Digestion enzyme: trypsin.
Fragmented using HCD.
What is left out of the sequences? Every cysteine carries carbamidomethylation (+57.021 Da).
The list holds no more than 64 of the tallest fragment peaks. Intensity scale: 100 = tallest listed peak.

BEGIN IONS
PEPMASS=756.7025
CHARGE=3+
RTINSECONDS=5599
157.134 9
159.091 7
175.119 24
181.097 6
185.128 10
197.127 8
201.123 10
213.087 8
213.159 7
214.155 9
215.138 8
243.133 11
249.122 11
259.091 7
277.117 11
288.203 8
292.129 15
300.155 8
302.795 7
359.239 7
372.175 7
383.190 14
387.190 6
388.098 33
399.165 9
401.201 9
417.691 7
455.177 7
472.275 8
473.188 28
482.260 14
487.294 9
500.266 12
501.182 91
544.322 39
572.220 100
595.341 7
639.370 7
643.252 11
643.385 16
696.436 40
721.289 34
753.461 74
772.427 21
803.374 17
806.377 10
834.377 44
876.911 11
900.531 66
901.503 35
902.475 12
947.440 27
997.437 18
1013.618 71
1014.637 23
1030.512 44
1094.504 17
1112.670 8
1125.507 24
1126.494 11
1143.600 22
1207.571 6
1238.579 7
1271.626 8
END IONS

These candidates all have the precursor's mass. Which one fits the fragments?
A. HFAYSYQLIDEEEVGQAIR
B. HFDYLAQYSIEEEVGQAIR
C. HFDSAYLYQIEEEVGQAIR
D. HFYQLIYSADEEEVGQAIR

C
Totals of matched b and y ions: 9 for A, 11 for B, 15 for C and 9 for D.

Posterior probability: 99%
Peaks accounted for:
- 175.119: y1
- 288.203: y2
- 359.239: y3
- 372.175: IEE internal
- 417.691: b7²⁺
- 487.294: y4
- 544.322: y5
- 643.385: y6
- 721.289: b6
- 772.427: y7
- 806.377: a7
- 834.377: b7
- 997.437: b8
- 1030.512: y9
- 1125.507: b9
- 1143.600: y10
- 1238.579: b10
Probable co-eluting peptide: ALDTVLFGPPLLTR (2+, m/z 756.94): b2 185.128, b3 300.155, b4 401.201, b5 500.266, y6 696.436, y7 753.461, y8 900.531